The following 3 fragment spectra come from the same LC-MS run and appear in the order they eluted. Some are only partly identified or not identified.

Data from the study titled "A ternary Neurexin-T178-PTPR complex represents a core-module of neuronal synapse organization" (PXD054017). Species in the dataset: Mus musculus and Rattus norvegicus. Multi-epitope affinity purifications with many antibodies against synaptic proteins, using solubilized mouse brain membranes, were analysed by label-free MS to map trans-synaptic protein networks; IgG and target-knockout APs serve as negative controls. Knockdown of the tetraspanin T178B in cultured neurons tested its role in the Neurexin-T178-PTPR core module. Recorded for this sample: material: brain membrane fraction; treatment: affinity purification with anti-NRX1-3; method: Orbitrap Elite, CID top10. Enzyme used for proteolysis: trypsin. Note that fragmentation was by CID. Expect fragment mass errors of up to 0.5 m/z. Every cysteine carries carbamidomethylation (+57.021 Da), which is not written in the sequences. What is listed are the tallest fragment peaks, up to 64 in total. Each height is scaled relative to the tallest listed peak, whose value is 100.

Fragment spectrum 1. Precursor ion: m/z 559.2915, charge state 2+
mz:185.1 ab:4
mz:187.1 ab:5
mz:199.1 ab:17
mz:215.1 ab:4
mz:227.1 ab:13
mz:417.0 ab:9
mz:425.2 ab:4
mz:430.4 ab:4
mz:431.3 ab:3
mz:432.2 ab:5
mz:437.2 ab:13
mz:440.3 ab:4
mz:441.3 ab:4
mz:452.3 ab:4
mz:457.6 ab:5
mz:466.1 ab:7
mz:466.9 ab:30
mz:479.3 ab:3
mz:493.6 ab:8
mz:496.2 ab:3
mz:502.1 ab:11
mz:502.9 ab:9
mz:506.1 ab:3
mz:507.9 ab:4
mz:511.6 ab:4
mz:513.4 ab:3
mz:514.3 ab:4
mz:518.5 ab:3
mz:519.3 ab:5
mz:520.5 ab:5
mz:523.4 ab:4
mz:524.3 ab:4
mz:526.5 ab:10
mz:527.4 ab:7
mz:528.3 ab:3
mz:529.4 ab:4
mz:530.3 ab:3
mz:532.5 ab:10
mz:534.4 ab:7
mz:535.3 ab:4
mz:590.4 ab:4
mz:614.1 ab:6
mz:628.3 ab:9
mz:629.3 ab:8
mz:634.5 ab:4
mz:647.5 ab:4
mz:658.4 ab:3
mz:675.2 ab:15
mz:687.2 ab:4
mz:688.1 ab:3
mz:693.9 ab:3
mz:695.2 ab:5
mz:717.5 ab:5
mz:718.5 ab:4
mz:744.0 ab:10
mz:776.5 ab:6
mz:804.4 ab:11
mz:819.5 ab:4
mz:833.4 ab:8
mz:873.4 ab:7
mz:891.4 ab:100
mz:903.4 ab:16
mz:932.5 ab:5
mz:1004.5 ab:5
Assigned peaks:
891.4,y8
199.1,a2
437.2,y8-H2O++
227.1,b2
873.4,y8-H2O
1004.5,y9
519.3,y5
432.2,y4
187.1,y2-NH3
Ranked matches:
- ILQEDSEVGK, 65%

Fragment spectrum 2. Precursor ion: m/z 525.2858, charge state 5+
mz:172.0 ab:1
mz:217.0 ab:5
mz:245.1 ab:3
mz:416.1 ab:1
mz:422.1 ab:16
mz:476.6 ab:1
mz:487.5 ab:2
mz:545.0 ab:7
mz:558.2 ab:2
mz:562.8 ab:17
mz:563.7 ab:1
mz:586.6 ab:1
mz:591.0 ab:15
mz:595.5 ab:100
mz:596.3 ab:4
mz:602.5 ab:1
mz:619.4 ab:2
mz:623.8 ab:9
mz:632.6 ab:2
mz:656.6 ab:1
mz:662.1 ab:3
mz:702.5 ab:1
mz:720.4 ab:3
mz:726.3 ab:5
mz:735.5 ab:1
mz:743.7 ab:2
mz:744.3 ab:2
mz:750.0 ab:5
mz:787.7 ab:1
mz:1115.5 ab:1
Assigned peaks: no ion series assigned
Ranked matches: unknown

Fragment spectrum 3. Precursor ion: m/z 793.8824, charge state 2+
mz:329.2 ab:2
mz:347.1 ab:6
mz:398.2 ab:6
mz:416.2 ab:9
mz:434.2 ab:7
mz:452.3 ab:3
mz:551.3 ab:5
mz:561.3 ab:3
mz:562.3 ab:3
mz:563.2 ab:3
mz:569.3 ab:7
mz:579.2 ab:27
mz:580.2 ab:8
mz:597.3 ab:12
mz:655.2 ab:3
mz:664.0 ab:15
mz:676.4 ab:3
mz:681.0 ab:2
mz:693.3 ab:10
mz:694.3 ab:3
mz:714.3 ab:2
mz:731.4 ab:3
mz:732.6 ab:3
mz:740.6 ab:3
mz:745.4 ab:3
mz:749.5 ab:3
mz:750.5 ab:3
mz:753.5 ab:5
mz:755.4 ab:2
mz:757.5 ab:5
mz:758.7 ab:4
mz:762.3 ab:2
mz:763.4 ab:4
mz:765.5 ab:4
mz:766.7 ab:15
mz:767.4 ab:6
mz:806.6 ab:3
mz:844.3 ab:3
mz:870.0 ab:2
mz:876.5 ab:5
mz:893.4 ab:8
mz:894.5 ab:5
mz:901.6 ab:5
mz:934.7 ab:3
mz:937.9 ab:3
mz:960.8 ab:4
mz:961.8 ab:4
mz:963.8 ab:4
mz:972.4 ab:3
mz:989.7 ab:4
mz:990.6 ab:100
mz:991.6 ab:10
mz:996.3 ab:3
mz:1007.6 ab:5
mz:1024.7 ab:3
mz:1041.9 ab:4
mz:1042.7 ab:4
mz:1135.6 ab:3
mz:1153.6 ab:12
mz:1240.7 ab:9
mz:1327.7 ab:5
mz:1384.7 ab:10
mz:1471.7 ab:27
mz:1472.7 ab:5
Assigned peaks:
990.6,y9
579.2,b5-H2O
1471.7,y13
597.3,b5
1153.6,y10
991.6,y9 13C
416.2,b4-H2O
1240.7,y11
569.3,a5
434.2,b4
347.1,b3
1472.7,y13 13C
452.3,y4-H2O
1135.6,y10-H2O
329.2,b3-H2O
Ranked matches:
- DACSYFTSNALPLK, 70%